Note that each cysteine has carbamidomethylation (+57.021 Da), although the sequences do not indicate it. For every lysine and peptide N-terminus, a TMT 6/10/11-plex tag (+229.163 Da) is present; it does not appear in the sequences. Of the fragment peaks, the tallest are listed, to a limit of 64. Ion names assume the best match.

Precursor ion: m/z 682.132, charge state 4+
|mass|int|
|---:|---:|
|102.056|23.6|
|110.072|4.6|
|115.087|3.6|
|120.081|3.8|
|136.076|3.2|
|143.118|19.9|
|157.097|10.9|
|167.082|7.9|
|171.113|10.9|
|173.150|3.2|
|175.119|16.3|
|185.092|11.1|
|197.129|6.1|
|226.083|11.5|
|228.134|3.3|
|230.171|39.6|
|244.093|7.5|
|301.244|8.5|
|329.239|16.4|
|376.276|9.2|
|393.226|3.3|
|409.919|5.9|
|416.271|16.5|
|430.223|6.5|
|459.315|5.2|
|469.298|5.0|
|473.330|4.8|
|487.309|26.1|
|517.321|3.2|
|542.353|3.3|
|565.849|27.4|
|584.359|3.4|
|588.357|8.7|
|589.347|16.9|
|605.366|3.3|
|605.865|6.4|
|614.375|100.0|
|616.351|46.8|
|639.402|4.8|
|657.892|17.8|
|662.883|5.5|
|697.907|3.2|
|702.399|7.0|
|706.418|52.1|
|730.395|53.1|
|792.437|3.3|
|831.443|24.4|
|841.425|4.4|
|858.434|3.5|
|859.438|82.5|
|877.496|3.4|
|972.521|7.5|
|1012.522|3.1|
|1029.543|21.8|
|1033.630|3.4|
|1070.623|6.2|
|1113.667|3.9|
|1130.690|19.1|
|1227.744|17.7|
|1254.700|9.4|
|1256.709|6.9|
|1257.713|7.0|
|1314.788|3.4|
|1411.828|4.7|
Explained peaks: 175.119 y1+, 393.226 y3+, 589.347 y5+, 1033.630 y7+, 517.321 y7++, 1130.690 y8+, 565.849 y8++, 1227.744 y9+, 614.375 y9++, 409.919 y9+++, 657.892 y10++, 1411.828 y11+, 706.418 y11++, 792.437 y13++, 877.496 y15++, 329.239 b1+, 416.271 b2+, 487.309 b3+, 616.351 b4+, 730.395 b5+, 859.438 b6+, 972.521 b7+, 1029.543 b8+, 1113.667 y8-NH3+, 605.366 y9-H2O++, 605.865 y9-NH3++, 697.907 y11-NH3++, 469.298 b3-H2O+, 841.425 b6-H2O+, 1012.522 b8-NH3+, 301.244 a1+, 459.315 a3+, 588.357 a4+, 702.399 a5+, 831.443 a6+, 143.118 int(IG-CO), 157.097 int(PS-CO), 167.082 int(PS-H2O), 171.113 int(IG), 185.092 int(PS), 197.129 int(PV), 226.083 int(EN-H2O), 228.134 int(GIG), 244.093 int(EN), 542.353 int(PSK), 639.402 int(PPSK), 102.056 E immonium, 120.081 F immonium, 230.171 cleaved tag
Putative peptide: VSAENEIGIGDPSPPSKPVFAR (99%)
Modified residues: only the fixed ones | Elemental formula: C116[13C]8H199N29[15N]2O37 | Intensity explained: 91% | Backbone bonds with an ion: 17 of 21 | From protein: Titin (Ttn, A2ASS6) | Protein positions: 18875-18896 | Species: Mus musculus | Neutral mass: 2724.499 Da | Stretches of unproven order: G10-D11, S16-K17, P18-V19, F20-A21

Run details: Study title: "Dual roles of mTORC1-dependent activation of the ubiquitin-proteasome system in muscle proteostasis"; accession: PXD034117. This one is from Mus musculus. Conditions of this sample: material: skeletal muscle. Proteolytic enzyme: trypsin. Instrument for these spectra: Q Exactive HF.